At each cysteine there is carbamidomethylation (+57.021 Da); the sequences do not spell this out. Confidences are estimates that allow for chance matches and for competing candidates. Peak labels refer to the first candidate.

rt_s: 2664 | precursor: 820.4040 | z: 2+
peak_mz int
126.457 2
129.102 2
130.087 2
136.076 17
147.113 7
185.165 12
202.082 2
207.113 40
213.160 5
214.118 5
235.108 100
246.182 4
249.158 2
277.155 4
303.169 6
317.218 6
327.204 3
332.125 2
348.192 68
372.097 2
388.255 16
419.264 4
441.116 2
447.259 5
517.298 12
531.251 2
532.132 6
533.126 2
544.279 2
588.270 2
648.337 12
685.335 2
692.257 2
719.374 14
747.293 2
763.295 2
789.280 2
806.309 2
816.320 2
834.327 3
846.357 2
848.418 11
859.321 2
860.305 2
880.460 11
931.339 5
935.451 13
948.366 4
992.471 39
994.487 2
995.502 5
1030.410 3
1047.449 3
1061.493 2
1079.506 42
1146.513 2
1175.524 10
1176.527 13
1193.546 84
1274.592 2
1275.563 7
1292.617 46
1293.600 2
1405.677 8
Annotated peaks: 129.10 -> y1-H2O, 130.09 -> y1-NH3, 136.08 -> Y immonium, 147.11 -> y1, 185.17 -> int IV-CO, 202.08 -> int NS, 207.11 -> a2, 213.16 -> int IV, 214.12 -> int VN, 235.11 -> b2, 246.18 -> y2, 249.16 -> int YI-CO, 277.16 -> int YI, 317.22 -> y3, 327.20 -> int IVN, 332.13 -> int EAM, 348.19 -> b3, 388.26 -> y4, 419.26 -> a4, 447.26 -> b4, 517.30 -> y5, 531.25 -> y11-H2O²⁺, 544.28 -> b5-NH3, 588.27 -> y12-H2O²⁺, 648.34 -> b6, 719.37 -> y7, 848.42 -> y8, 935.45 -> y9, 992.47 -> b10, 1061.49 -> y11-H2O, 1079.51 -> y11, 1175.52 -> y12-H2O, 1176.53 -> y12-NH3, 1193.55 -> y12, 1274.59 -> y13-H2O, 1292.62 -> y13
Hits:
* AYIVNSGSEAMEAAVK | 99%
Precursor error: +0.7 ppm; Share of listed intensity explained: 87%; Backbone bonds with an ion: 14 of 15; Protein: Aminotransferase (SMACR_01849, A0A8S9A0N3); Taxon: Sordaria macrospora; Precursor neutral mass: 1638.793 Da

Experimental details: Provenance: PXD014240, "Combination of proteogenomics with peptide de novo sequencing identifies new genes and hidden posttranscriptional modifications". The sample under study is from Sordaria macrospora. Conditions of this sample: strain: R19027 (wild type); genotype: wild type; genome: PRJNA391581; material: mycelium; time: 7 days; medium: BMM liquid medium; method: trypsin digestion, pH 8. Digestion was done with trypsin.